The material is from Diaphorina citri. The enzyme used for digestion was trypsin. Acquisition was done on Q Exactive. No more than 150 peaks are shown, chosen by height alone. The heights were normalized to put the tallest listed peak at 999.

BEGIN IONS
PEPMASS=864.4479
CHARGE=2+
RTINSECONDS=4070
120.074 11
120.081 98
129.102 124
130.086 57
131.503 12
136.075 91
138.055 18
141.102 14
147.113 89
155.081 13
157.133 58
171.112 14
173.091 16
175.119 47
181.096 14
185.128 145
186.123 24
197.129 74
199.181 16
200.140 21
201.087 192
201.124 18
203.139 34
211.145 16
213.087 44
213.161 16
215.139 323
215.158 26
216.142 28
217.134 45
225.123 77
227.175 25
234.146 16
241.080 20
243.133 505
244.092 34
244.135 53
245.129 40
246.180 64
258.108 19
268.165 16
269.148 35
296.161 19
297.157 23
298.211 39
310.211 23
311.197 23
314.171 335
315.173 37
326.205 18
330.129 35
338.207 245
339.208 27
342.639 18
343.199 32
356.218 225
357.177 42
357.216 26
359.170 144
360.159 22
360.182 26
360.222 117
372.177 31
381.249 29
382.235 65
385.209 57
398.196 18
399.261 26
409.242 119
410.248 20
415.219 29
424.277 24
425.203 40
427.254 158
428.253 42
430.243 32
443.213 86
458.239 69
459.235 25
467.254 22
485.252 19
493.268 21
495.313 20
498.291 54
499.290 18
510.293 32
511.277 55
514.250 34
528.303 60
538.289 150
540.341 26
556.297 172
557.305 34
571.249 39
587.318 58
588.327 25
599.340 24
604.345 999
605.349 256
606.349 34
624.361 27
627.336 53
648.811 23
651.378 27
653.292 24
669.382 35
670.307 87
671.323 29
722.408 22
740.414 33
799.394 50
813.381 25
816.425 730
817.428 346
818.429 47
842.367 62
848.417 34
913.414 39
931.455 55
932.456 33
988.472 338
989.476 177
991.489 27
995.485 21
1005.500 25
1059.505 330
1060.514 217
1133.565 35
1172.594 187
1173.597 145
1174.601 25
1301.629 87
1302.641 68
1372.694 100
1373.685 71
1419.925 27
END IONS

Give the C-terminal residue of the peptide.
K, lysine.

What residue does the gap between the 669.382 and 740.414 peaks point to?
Here the gap is 71.032, a match for alanine (A) with its residue mass of 71.037.

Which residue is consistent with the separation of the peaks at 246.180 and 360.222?
The distance between the peaks is 114.042, which fits the residue mass of asparagine (N), 114.043.

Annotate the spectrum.
120.081 = immonium F, 129.102 = y1-H2O+, 130.086 = y1-NH3+, 147.113 = y1+, 157.133 = int(LA-CO), 173.091 = int(AE-CO), 185.128 = int(LA), 199.181 = int(LL-CO), 201.087 = int(AE), 213.087 = int(DP), 215.139 = a2+, 216.142 = a2+ M+1, 217.134 = int(PF-CO), 225.123 = b2-H2O+, 227.175 = int(LL), 243.133 = b2+, 244.092 = int(AGD), 244.135 = b2+ M+1, 245.129 = int(PF), 246.180 = y2+, 296.161 = int(LAE-H2O), 298.211 = int(LLA), 314.171 = int(LAE), 315.173 = int(LAE) M+1, 338.207 = b3-H2O+, 339.208 = b3-H2O+ M+1, 343.199 = y3-NH3+, 356.218 = b3+, 357.177 = int(LAGD), 359.170 = int(PFN), 360.222 = y3+, 385.209 = int(AELA), 399.261 = a4+, 409.242 = b4-H2O+, 410.248 = b4-H2O+ M+1, 427.254 = b4+, 428.253 = b4+ M+1, 458.239 = int(PFNV), 528.303 = a5+, 538.289 = b5-H2O+, 556.297 = b5+, 557.305 = b5+ M+1, 571.249 = int(PDPFN), 587.318 = y5-NH3+, 604.345 = y5+, 605.349 = y5+ M+1, 606.349 = y5+ M+2, 669.382 = b6+, 722.408 = b7-H2O+, 740.414 = b7+, 799.394 = y7-NH3+, 816.425 = y7+, 817.428 = y7+ M+1, 818.429 = y7+ M+2, 931.455 = y8+, 932.456 = y8+ M+1, 988.472 = y9+, 989.476 = y9+ M+1, 1059.505 = y10+, 1060.514 = y10+ M+1, 1172.594 = y11+, 1173.597 = y11+ M+1, 1174.601 = y11+ M+2, 1301.629 = y12+, 1302.641 = y12+ M+1

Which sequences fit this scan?
ELLAELAGDPDPFNVK
Estimated confidence: 99%
Alternatives: none close

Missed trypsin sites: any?
No missed cleavages.